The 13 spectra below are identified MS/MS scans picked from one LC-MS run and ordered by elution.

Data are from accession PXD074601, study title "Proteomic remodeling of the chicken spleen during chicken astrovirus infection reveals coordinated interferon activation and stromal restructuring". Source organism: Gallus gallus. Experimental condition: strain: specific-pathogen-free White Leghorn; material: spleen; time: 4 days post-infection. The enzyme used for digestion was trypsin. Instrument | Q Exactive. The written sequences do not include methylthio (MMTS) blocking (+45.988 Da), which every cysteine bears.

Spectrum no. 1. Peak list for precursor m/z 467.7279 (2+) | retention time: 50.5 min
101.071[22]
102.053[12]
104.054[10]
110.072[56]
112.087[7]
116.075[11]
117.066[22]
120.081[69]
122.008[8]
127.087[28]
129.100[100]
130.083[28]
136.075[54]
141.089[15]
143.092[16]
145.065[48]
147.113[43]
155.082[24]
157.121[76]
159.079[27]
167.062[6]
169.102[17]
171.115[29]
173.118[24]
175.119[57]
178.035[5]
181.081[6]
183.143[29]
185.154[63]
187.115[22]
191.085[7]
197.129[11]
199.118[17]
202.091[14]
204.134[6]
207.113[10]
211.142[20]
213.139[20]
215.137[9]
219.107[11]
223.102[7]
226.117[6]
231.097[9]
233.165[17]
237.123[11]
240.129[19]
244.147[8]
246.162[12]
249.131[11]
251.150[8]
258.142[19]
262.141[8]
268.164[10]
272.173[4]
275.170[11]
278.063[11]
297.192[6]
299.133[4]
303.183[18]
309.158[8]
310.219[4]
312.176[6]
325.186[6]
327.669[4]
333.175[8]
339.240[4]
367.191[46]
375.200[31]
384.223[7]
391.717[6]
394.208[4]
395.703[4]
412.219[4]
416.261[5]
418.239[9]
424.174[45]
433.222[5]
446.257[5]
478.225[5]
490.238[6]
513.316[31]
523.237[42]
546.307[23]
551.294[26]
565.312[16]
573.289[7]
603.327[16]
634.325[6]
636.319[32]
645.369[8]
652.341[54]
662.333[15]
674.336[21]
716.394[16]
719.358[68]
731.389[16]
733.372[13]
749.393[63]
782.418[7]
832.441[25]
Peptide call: SGGPLVCQK
ID confidence: fairly high, 90%
Lower-ranked matches: nothing close
Monoisotopic mass: 933.4412 Da; Stretches of unproven order: S1-G2
Peak labels:
367.191 → y6++
424.174 → y3
147.113 → y1
523.237 → y4
636.319 → y5
117.066 → a2
101.071 → Imm-Q
258.142 → y2-NH3
733.372 → y6
275.170 → y2
384.223 → a5
395.703 → y7++
394.208 → b5-H2O
412.219 → b5
299.133 → b4

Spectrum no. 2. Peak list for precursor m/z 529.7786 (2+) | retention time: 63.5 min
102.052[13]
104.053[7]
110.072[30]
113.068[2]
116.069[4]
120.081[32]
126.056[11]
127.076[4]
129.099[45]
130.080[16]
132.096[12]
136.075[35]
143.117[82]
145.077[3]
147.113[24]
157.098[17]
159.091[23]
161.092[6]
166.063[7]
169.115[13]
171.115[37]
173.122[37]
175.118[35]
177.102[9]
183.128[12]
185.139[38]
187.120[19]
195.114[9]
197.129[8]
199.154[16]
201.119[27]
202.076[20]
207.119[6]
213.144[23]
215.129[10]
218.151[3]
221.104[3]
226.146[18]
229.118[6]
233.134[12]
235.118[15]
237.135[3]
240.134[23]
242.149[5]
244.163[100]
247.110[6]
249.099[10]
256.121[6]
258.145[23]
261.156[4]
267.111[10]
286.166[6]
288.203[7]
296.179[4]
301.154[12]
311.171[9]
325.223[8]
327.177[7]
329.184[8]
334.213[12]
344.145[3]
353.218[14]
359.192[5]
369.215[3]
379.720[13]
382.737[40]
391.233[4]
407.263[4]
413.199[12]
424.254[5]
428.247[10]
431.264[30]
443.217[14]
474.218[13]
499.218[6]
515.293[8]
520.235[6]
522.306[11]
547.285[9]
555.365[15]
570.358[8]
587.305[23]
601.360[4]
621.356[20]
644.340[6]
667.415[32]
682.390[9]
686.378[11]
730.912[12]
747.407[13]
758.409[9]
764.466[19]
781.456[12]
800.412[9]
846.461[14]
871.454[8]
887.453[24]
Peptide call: GLSNVLDDPK as its M+1 isotope
ID confidence: high, 99%
Lower-ranked matches: nothing close
Monoisotopic mass: 1056.5451 Da; Source protein: dipeptidyl-peptidase IV (DPP9, A0A3Q2U8J3); Stretches of unproven order: G1-L2
Peak labels:
244.163 → y2
143.117 → a2
171.115 → b2
887.453 → y8
147.113 → y1
258.145 → b3
240.134 → b3-H2O
587.305 → y5
443.217 → internal VLDD
474.218 → y4
301.154 → internal SNV
686.378 → y6
800.412 → y7
359.192 → y3
344.145 → internal LDD

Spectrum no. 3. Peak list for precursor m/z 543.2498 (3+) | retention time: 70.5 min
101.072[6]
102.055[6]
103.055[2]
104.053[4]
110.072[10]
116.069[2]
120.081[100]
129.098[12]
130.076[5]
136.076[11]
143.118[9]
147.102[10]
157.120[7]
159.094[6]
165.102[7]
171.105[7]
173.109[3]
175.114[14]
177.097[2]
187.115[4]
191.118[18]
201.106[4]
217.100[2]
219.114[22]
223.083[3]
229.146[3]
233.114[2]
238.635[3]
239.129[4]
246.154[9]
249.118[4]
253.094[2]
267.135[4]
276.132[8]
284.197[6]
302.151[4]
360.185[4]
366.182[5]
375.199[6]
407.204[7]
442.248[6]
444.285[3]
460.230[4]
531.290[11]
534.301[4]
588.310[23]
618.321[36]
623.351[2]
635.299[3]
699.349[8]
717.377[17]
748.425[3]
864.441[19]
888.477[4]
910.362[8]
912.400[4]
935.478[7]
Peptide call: TDKDMDGFVSGVEAR as its M+1 isotope
ID confidence: fairly high, 90%
Lower-ranked matches: nothing close
Monoisotopic mass: 1625.7355 Da; Stretches of unproven order: T1-F8, G11-V12, A14-R15
Peak labels:
120.081 → Imm-F
618.321 → y6
531.290 → y5
246.154 → y2
910.362 → b8
102.055 → Imm-E
375.199 → y3
104.053 → Imm-M

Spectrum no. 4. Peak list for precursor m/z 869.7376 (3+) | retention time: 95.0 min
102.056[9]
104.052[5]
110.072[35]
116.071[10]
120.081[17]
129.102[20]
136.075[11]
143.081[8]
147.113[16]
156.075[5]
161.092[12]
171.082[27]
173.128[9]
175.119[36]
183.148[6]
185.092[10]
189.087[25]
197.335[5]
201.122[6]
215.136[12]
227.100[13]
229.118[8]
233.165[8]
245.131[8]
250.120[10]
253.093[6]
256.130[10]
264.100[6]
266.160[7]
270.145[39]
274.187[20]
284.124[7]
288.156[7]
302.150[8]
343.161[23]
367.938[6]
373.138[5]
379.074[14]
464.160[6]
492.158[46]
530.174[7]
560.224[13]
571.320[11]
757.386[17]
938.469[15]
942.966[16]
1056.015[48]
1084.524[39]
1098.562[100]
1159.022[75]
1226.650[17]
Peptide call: STVCGPESFTADHKPLMGEAPEVR as its M+3 isotope
ID confidence: fairly high, 90%
Lower-ranked matches: nothing close
Monoisotopic mass: 2603.1818 Da; Source protein: Sarcosine dehydrogenase, mitochondrial (SARDH, A0A8V1AFU8); Stretches of unproven order: S1-T2, P6-E7, S8-H13, P15-M17, G18-E19, A20-E22
Peak labels:
1098.562 → y10
1159.022 → y21++
1056.015 → y19++
270.145 → b3-H2O
1084.524 → y20++
175.119 → y1
110.072 → Imm-H
189.087 → b2
274.187 → y2
120.081 → Imm-F
757.386 → y7
1226.650 → y11
942.966 → y17++
161.092 → a2
571.320 → y5
173.128 → internal TV-CO
102.056 → Imm-E
229.118 → internal EV
245.131 → internal LM
266.160 → internal HK
284.124 → internal GPE
288.156 → b3
201.122 → internal TV
253.093 → internal DH
104.052 → Imm-M

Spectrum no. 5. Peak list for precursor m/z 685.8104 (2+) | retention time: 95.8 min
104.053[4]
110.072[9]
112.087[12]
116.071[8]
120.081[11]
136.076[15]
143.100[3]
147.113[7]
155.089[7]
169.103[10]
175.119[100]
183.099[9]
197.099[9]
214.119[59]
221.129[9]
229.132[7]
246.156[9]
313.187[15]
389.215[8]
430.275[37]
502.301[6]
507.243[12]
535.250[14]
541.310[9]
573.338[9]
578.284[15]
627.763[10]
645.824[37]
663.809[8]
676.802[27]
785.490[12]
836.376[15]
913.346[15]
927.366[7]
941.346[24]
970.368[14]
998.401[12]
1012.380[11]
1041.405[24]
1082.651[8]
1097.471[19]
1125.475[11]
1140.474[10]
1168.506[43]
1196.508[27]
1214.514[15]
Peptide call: VNVAECGAEALAR, carrying a sodium ion in place of a proton (+21.982 Da) at an undetermined site
ID confidence: fairly high, 90%
Lower-ranked matches: nothing close
Peak labels:
175.119 → y1
214.119 → b2
1168.506 → a12
430.275 → y4
1196.508 → b12
676.802 → precursor-H2O++
1041.405 → y10-NH3
941.346 → b9
1097.471 → a11
836.376 → y8
313.187 → b3
535.250 → b5
970.368 → y9-NH3
112.087 → Imm-R-NH3
1012.380 → b10
1125.475 → b11
1140.474 → y11-NH3
627.763 → y12-NH3++
246.156 → y2
541.310 → y5-H2O
229.132 → y2-NH3

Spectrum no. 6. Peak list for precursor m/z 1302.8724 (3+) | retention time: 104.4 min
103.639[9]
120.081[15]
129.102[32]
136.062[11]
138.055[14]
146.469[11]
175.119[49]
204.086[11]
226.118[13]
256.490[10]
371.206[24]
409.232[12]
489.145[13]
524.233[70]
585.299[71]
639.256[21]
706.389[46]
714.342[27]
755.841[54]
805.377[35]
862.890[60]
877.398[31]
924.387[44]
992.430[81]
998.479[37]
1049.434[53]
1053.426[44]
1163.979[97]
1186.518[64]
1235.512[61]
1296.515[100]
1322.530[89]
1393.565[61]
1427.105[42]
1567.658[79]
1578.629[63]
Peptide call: RVDVDEYDENKFVDEEDGGDGQAGPDEGEVDSCLR as its M+2 isotope
ID confidence: high, 98%
Lower-ranked matches: nothing close
Monoisotopic mass: 3903.5959 Da; Source protein: Actin related protein 2/3 complex subunit 5 (ARPC5, A0A8V0YBG6); Stretches of unproven order: R1-D3, V4-D5, E9-N10, K11-F12, E15-D17, G18-D20, G21-Q22, G24-D26, G28-V30, S32-L34
Peak labels:
1296.515 → precursor-NH3+++
1163.979 → b20++
1322.530 → y12
992.430 → b8
585.299 → b5
524.233 → y4
1578.629 → y15
1393.565 → y13
1235.512 → b10
862.890 → b14++
755.841 → b12++
1049.434 → b17++
175.119 → y1
924.387 → y8
1053.426 → y9
805.377 → b13++
877.398 → b7
714.342 → b6
371.206 → b3
639.256 → y5
120.081 → b2-NH3++
226.118 → internal AGP
489.145 → internal DEED

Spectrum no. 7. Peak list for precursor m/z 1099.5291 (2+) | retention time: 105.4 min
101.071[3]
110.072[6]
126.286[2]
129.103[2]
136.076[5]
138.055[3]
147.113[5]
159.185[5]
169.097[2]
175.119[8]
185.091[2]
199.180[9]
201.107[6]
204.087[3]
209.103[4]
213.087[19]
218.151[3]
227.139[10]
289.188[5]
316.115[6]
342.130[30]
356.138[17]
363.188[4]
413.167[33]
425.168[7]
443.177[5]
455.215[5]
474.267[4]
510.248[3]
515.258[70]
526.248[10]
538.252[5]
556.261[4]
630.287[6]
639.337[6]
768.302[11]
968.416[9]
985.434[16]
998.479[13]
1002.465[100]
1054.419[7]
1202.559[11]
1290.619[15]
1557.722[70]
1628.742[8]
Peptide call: LLPDEAPEESIPFQDPNER as its M+2 isotope
ID confidence: fairly high, 90%
Lower-ranked matches: nothing close
Monoisotopic mass: 2195.0382 Da; Source protein: Multifunctional protein CAD (CAD, A0A8V0Y085); Stretches of unproven order: P3-E5, P7-I11, P12-Q14, P16-E18
Peak labels:
1002.465 → y8
1557.722 → y13
515.258 → y4
413.167 → internal PDEA
342.130 → internal PDE
213.087 → internal PD
985.434 → y17++
199.180 → a2
175.119 → y1
1628.742 → y14
630.287 → y5
639.337 → b6
316.115 → internal DEA
443.177 → internal PEES
455.215 → internal LPDE
556.261 → internal PEESI
101.071 → Imm-Q
185.091 → internal PD-CO
169.097 → internal AP

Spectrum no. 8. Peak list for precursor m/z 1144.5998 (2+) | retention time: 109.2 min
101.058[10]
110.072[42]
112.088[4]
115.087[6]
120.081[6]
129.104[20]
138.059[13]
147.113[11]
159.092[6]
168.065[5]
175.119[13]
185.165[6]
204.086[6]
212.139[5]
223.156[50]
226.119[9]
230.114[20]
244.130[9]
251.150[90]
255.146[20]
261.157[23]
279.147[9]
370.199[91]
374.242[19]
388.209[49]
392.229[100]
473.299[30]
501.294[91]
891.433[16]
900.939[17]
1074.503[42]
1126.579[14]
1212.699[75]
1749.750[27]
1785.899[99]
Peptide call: HLHIPTMEN[+0.9840]GPQLTTQILNK as its M+2 isotope
ID confidence: fairly high, 90%
Lower-ranked matches: nothing close
Monoisotopic mass: 2285.1838 Da; Source protein: Branched-chain-amino-acid aminotransferase (BCAT1, A0A8V0YKJ7); Stretches of unproven order: H1-L2, P5-N9, G10-I17
Peak labels:
1785.899 → y16
370.199 → b3-H2O
501.294 → b4
251.150 → b2
1212.699 → y11
223.156 → a2
388.209 → b3
110.072 → Imm-H
1074.503 → b9
473.299 → a4
261.157 → y2
230.114 → internal TQ
129.104 → y1-H2O
374.242 → y3
891.433 → b16-H2O++
147.113 → y1
244.130 → y2-NH3
226.119 → internal PQ

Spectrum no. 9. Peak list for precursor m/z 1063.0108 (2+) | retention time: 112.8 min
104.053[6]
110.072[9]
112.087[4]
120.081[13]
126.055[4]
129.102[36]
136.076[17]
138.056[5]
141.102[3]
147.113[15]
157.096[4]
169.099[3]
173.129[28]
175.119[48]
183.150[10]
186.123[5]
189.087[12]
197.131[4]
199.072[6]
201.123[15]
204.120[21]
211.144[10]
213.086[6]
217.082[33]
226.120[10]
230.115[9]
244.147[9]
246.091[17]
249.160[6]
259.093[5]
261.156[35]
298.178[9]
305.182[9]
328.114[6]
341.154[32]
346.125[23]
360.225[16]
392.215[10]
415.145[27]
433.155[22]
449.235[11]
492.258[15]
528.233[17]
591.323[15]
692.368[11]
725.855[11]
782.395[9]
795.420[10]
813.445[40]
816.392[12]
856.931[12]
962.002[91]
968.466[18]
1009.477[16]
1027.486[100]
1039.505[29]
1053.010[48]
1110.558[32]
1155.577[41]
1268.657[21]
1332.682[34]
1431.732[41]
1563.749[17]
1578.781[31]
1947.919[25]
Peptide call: SEESIFYLKPNYGFGSTGK as its M+1 isotope
ID confidence: fairly high, 90%
Lower-ranked matches: nothing close
Monoisotopic mass: 2123.0211 Da; Stretches of unproven order: S1-E2, P10-N11, Y12-F14, T17-G18
Peak labels:
1027.486 → y10
1431.732 → y13
1155.577 → y11
129.102 → y1-H2O
217.082 → b2
1578.781 → y14
415.145 → b4-H2O
346.125 → b3
433.155 → b4
1268.657 → y12
136.076 → Imm-Y
528.233 → b5-H2O
1009.477 → y10-H2O
147.113 → y1
120.081 → Imm-F
816.392 → y8
189.087 → a2
449.235 → y5
392.215 → y4
305.182 → y3
328.114 → b3-H2O
199.072 → b2-H2O
186.123 → y2-H2O

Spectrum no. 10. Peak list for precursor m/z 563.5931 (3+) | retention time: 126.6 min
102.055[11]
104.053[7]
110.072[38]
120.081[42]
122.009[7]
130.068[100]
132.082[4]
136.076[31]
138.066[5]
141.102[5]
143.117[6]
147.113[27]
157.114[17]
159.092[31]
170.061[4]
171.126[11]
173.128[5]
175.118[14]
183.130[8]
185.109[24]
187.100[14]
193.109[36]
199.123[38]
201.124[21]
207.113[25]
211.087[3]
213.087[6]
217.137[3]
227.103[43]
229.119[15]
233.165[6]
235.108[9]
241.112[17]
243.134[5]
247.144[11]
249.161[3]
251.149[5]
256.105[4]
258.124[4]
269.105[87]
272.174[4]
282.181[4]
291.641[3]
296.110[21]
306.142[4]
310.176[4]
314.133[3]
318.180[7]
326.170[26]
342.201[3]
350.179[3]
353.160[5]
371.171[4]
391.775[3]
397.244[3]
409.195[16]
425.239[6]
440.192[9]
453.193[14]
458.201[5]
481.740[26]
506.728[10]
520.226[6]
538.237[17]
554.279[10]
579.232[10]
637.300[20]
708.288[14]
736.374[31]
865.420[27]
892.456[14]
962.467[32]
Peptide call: HMPSWSPEVVELCK as its M+1 isotope
ID confidence: high, 99%
Lower-ranked matches: nothing close
Monoisotopic mass: 1686.7568 Da; Source protein: Adenosine deaminase (ADA, Q5ZKP6); Stretches of unproven order: H1-M2, P3-S4, W5-S6
Peak labels:
269.105 → b2
227.103 → b4++
110.072 → Imm-H
962.467 → y8
159.092 → Imm-W
736.374 → y6
147.113 → y1
865.420 → y7
481.740 → y8++
326.170 → internal PEV
201.124 → internal EV-CO
296.110 → y2
637.300 → y5
538.237 → y4
241.112 → a2
409.195 → y3
229.119 → internal EV
453.193 → b4
708.288 → b6-H2O
102.055 → Imm-E
554.279 → internal PEVVE
104.053 → Imm-M
425.239 → internal PEVV
520.226 → y4-H2O
458.201 → internal PSWS
353.160 → internal PSW-H2O
243.134 → internal EL
371.171 → internal PSW
342.201 → internal VEL
314.133 → internal SPE

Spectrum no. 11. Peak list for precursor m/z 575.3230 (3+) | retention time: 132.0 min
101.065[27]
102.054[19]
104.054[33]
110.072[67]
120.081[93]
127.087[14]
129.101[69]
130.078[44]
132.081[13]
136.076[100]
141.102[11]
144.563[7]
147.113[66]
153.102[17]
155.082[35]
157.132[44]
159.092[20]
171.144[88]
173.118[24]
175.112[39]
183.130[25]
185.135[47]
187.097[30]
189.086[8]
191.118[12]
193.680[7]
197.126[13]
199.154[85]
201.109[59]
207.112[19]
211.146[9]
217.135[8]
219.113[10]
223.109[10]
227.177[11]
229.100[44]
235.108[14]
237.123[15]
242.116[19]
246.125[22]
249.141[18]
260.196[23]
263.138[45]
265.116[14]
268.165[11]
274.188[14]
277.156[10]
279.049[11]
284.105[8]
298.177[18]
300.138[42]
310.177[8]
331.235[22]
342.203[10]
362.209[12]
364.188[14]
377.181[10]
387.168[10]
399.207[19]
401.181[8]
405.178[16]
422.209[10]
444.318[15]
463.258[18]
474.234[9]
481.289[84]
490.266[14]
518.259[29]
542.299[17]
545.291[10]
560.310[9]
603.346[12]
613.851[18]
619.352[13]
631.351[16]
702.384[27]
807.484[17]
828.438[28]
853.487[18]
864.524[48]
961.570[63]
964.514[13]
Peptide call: VVYTPMAPGSYLIAIK as its M+1 isotope
ID confidence: high, 98%
Lower-ranked matches: nothing close
Monoisotopic mass: 1721.9426 Da; Source protein: Filamin (Q90WF1); Stretches of unproven order: V1-Y3, M6-A7, S10-L12
Peak labels:
136.076 → Imm-Y
481.289 → y9++
129.101 → y1-H2O
147.113 → y1
961.570 → y9
864.524 → y8
300.138 → internal PMA
104.054 → Imm-M
518.259 → internal PGSYL
260.196 → y2
331.235 → y3
242.116 → internal PGS
463.258 → b4
542.299 → b5-H2O
807.484 → y7
405.178 → internal PGSY
444.318 → y4
364.188 → internal VYT
362.209 → b3
560.310 → b5

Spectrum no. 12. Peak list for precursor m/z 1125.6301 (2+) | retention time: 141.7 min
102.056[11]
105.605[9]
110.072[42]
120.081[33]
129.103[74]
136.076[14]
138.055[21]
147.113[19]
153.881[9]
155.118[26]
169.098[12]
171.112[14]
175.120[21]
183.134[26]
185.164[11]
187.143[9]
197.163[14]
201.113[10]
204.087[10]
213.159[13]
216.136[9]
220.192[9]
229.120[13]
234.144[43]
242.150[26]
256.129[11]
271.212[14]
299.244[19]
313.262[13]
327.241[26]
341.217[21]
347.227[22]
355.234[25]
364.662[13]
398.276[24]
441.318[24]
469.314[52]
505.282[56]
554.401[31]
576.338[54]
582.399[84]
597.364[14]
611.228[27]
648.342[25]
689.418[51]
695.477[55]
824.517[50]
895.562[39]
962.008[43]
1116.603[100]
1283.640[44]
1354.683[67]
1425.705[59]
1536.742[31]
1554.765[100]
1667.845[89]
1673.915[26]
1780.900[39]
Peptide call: KVVAALIEAANHIDDIAGTLSK as its M+1 isotope
ID confidence: high, 99%
Lower-ranked matches: nothing close
Monoisotopic mass: 2248.2427 Da; Stretches of unproven order: K1-V3, N11-D15, A17-T19
Peak labels:
1116.603 → precursor-NH3++
1554.765 → y15
1667.845 → y16
582.399 → b6
129.103 → y1-H2O
1354.683 → y13
1425.705 → y14
695.477 → b7
576.338 → y6
469.314 → b5
689.418 → y7
824.517 → b8
1283.640 → y12
962.008 → y19++
234.144 → y2
110.072 → Imm-H
895.562 → b9
1536.742 → y15-H2O
554.401 → a6
1673.915 → b16
242.150 → internal VAA
327.241 → b3
355.234 → internal VAAL
398.276 → b4
441.318 → a5
347.227 → y3
341.217 → internal VVAA
299.244 → a3
147.113 → y1
171.112 → internal VA
229.120 → internal ID
102.056 → Imm-E
216.136 → y2-H2O

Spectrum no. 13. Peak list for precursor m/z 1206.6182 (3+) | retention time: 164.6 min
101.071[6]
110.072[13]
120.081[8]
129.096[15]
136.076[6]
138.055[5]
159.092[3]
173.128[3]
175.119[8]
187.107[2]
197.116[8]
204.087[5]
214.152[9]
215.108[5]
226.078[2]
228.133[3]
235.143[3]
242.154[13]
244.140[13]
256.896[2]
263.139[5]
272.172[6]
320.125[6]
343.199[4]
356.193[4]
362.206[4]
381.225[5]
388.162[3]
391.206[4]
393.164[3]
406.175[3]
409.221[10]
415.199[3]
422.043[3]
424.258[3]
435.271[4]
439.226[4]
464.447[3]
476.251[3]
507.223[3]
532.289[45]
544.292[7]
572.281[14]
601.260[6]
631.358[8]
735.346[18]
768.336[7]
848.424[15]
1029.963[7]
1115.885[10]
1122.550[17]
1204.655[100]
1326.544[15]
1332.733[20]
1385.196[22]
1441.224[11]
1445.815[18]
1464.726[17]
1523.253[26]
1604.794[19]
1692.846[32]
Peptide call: IASHYYITNETMQTYNQLLKPTLSEIELFR as its M+1 isotope
ID confidence: fairly high, 90%
Lower-ranked matches: nothing close
Monoisotopic mass: 3615.8283 Da; Source protein: Activating signal cointegrator 1 complex subunit 3 (SNRNP200, A0A8V0Z655); Stretches of unproven order: I1-H4, T8-Q17, P21-E27, L28-F29
Peak labels:
1204.655 → y10
1385.196 → y23++
1332.733 → y11
1604.794 → y26++
735.346 → b6
1445.815 → y12
848.424 → b7
572.281 → b5
110.072 → Imm-H
409.221 → b4
120.081 → Imm-F
175.119 → y1
1029.963 → b17++
768.336 → b13-NH3++
101.071 → Imm-Q
136.076 → Imm-Y
381.225 → a4
435.271 → y3
356.193 → internal NQL
391.206 → b4-H2O
388.162 → internal SHY